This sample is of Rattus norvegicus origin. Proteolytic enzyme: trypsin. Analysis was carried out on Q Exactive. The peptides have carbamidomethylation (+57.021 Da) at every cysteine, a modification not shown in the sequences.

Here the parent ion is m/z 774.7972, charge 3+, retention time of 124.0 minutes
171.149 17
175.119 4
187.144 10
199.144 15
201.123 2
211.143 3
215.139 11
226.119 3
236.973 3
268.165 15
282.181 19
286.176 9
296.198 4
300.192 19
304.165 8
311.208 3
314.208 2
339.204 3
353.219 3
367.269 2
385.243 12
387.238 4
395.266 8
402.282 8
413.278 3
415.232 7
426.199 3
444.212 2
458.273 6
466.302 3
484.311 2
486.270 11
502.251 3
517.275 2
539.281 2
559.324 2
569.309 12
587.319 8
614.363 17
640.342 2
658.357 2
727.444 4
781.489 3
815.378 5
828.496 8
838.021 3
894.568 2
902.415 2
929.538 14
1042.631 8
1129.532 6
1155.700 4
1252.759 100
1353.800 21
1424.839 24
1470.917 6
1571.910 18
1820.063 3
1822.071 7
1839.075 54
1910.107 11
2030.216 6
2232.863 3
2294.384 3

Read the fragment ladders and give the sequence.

Charge 3+ and m/z 774.7972 put the neutral mass of the precursor at 2321.370 Da.

We read the y series from the C-terminus, starting from water plus a proton (19.018):
y1 175.119: +156.101 = R
y3 402.282: +227.163 = a gap that could be K + V
y5 614.363: +212.081 = a gap that could be D + P
y6 727.444: +113.081 = L/I
y7 828.496: +101.052 = T
y8 929.538: +101.042 = T
y9 1042.631: +113.093 = L/I
y10 1155.700: +113.069 = L/I
y11 1252.759: +97.059 = P
y12 1353.800: +101.041 = T
y13 1424.839: +71.039 = A
y14 1571.910: +147.071 = F
y ion 1839.075: +267.165 = a gap, left open
y ion 1910.107: +71.032 = A
MH+ - last y ion: 412.27 = a gap, left open

b series (read from the N-terminus; start 1.007, a proton):
b2 199.144: +198.137 = tentatively V + V
b3 300.192: +101.048 = T
b4 413.278: +113.086 = L/I
b5 484.311: +71.033 = A

That gives [gap 198.137]TLA[gap 267.165]FATPLLTTL[gap 212.081][gap 227.163]R; these steps do not settle the rest. Leu and Ile weigh the same, so both are written L.

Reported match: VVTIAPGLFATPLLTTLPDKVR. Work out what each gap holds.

VV accounts for the 198.137 gap (calc. 198.137).
PGL accounts for the 267.165 gap (calc. 267.158).
PD accounts for the 212.081 gap (calc. 212.080).
KV accounts for the 227.163 gap (calc. 227.163).
Peptide mass: 2321.372 Da (calculated).

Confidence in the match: 99%
Marked peaks: 171.149 -> a2, 175.119 -> y1, 187.144 -> int. TI-28, 199.144 -> b2, 201.123 -> int. VT, 211.143 -> int. PL, 215.139 -> int. TI, 226.119 -> int. APG, 268.165 -> int. PGL, 282.181 -> b3-18, 286.176 -> int. TIA, 296.198 -> int. VTI-18, 300.192 -> b3, 314.208 -> int. VTI, 339.204 -> int. IAPG, 385.243 -> int. VTIA, 395.266 -> b4-18, 402.282 -> y3, 413.278 -> b4, 415.232 -> int. PGLF, 466.302 -> b5-18, 484.311 -> b5, 486.270 -> int. PGLFA, 587.319 -> int. PGLFAT, 614.363 -> y5, 727.444 -> y6, 828.496 -> y7, 929.538 -> y8, 1042.631 -> y9, 1155.700 -> y10, 1252.759 -> y11, 1353.800 -> y12, 1424.839 -> y13, 1571.910 -> y14, 1839.075 -> y17, 1910.107 -> y18